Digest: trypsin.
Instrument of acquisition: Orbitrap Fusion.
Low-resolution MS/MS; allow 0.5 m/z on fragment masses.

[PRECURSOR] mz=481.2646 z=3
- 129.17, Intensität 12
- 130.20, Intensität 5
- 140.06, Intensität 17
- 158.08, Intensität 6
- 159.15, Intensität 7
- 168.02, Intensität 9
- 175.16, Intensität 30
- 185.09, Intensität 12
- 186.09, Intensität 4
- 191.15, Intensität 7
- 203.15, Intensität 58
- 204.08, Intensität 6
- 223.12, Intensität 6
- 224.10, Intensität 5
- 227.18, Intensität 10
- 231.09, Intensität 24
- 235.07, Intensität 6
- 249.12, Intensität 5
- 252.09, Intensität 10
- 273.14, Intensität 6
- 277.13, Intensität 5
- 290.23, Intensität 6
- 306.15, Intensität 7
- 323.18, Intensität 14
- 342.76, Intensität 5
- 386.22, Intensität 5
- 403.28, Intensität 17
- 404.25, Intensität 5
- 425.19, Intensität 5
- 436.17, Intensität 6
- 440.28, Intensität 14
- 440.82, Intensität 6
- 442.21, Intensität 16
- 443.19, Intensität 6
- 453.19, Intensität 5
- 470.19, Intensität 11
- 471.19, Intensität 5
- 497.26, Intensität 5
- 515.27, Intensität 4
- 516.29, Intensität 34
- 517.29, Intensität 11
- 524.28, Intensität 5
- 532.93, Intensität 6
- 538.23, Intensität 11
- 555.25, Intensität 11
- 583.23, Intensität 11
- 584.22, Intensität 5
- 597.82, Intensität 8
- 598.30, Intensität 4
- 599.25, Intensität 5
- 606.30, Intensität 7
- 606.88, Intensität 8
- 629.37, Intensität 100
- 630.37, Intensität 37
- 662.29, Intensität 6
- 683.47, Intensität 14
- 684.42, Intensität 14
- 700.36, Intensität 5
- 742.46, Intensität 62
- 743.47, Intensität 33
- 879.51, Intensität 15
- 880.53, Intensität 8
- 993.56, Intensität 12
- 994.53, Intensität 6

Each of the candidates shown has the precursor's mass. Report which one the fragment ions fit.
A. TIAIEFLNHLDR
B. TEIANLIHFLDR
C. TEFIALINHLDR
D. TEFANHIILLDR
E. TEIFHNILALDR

Chosen: D (TEFANHIILLDR).

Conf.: 99%
Peak assignments: [(629.37, "y5"), (742.46, "y6"), (203.15, "a2"), (630.37, "y5 13C"), (516.29, "y4"), (743.47, "y6 13C"), (175.16, "y1"), (231.09, "b2"), (403.28, "y3"), (879.51, "y7"), (440.28, "y7^2"), (993.56, "y8"), (517.29, "y4 13C"), (880.53, "y7 13C"), (606.30, "y10^2"), (290.23, "y2"), (532.93, "y9^2"), (273.14, "y2-NH3"), (158.08, "y1-NH3"), (994.53, "y8 13C"), (497.26, "y8^2"), (700.36, "b6"), (404.25, "y3 13C"), (386.22, "y3-NH3")]